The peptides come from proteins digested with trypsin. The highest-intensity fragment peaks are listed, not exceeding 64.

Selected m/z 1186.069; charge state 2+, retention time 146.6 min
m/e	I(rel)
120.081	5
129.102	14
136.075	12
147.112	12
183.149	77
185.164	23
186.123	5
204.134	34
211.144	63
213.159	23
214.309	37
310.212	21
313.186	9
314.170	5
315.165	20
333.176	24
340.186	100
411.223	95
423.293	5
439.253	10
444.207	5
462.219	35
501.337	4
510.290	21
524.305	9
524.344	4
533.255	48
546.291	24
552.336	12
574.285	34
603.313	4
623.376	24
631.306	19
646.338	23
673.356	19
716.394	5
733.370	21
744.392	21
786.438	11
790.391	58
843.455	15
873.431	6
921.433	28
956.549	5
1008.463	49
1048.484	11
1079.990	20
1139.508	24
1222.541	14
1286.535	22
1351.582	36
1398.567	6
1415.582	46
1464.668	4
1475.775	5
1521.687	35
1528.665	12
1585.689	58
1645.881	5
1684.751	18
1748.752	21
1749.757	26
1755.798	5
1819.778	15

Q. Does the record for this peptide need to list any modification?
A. Yes, this peptide carries oxidation on M11.

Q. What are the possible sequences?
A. VLPIEAYGIEM[Oxidation]MSMGSLAEEGK [95%]

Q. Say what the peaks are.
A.
mz,ion
129.102,y1-H2O
136.075,imm. Y
147.112,y1
183.149,LP-CO internal
185.164,a2
186.123,y2-H2O
204.134,y2
211.144,LP internal
213.159,b2
310.212,b3
314.170,IEA internal
315.165,y3-H2O
333.176,y3
340.186,PIE internal
411.223,PIEA internal
423.293,b4
444.207,y4-H2O
462.219,y4
524.344,a5
533.255,y5
552.336,b5
574.285,PIEAY internal
623.376,b6
631.306,PIEAYG internal
646.338,y6
733.370,y7
786.438,b7
790.391,y8
843.455,b8
921.433,y9
956.549,b9
1008.463,y10
1079.990,y20++
1139.508,y11
1222.541,y12-CH4SO
1286.535,y12
1351.582,y13-CH4SO
1398.567,y13-NH3
1415.582,y13
1464.668,y14-CH4SO
1521.687,y15-CH4SO
1528.665,y14
1585.689,y15
1684.751,y16-CH4SO
1748.752,y16
1749.757,y16 isotope
1755.798,y17-CH4SO
1819.778,y17

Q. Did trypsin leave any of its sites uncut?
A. It has none.

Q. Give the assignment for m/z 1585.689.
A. For m/z 1585.689, the assignment is y15: the last 15 residues (GIEMMSMGSLAEEGK), charge 1+.